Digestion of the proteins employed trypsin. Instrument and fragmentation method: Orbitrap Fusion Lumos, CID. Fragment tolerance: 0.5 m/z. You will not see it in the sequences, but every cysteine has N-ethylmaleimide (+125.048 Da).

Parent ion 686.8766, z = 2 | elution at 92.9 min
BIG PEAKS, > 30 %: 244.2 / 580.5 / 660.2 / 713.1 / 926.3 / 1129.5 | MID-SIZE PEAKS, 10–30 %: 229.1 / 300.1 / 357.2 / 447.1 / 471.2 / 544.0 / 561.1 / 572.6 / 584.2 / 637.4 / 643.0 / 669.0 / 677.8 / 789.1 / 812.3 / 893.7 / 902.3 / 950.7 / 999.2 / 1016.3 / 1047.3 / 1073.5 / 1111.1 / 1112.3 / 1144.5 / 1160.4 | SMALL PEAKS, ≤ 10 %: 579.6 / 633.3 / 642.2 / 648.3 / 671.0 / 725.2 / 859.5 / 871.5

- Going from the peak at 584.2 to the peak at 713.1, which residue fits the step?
  The interval measures 128.9 and matches glutamate (E), residue mass 129.0.

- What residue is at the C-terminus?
  K = lysine.

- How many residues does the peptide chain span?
  12 residues long.

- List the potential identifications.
  IDAFNVELNIPK
Confidence: firm, 99%

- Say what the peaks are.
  [(229.1, "b2"), (244.2, "y2"), (300.1, "b3"), (357.2, "y3 or y6^2"), (447.1, "b4"), (471.2, "y4"), (544.0, "b5-17"), (561.1, "b5"), (572.6, "y10^2"), (584.2, "y5"), (642.2, "b6-18"), (660.2, "b6"), (677.8, "prec-18^2"), (713.1, "y6"), (789.1, "b7"), (812.3, "y7"), (902.3, "b8"), (926.3, "y8"), (1016.3, "b9"), (1073.5, "y9"), (1112.3, "b10-17"), (1129.5, "b10"), (1144.5, "y10")]